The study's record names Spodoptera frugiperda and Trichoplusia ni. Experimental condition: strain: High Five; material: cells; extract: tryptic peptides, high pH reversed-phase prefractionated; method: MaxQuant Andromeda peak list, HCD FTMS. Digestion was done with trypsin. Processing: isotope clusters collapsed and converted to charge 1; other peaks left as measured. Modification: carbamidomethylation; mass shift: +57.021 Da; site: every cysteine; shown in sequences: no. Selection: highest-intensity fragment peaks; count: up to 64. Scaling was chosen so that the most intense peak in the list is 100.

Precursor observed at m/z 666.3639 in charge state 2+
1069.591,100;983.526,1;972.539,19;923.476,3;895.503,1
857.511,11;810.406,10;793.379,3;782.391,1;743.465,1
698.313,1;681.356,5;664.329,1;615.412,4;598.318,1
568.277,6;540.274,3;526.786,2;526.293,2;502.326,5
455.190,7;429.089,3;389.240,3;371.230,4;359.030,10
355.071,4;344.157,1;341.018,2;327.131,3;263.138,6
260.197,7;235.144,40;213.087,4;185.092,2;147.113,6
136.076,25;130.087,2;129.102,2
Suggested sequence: YVPDNQLLELK
Assignment confidence: 65%
Next best: YVPDNQLIELK (35%)
Measured neutral mass: 1330.713 Da
Peak identities for the first candidate: {"147.113": "y1", "260.197": "y2", "389.240": "y3", "502.326": "y4", "615.412": "y5", "743.465": "y6", "857.511": "y7", "972.539": "y8", "1069.591": "y9", "263.138": "b2", "129.102": "y1-H2O", "130.087": "y1-NH3", "371.230": "y3-H2O", "526.293": "y9-H2O++", "526.786": "y9-NH3++", "235.144": "a2", "185.092": "internal PD-CO", "213.087": "internal PD", "327.131": "internal PDN", "455.190": "internal PDNQ", "568.277": "internal PDNQL", "681.356": "internal PDNQLL", "136.076": "Y immonium"}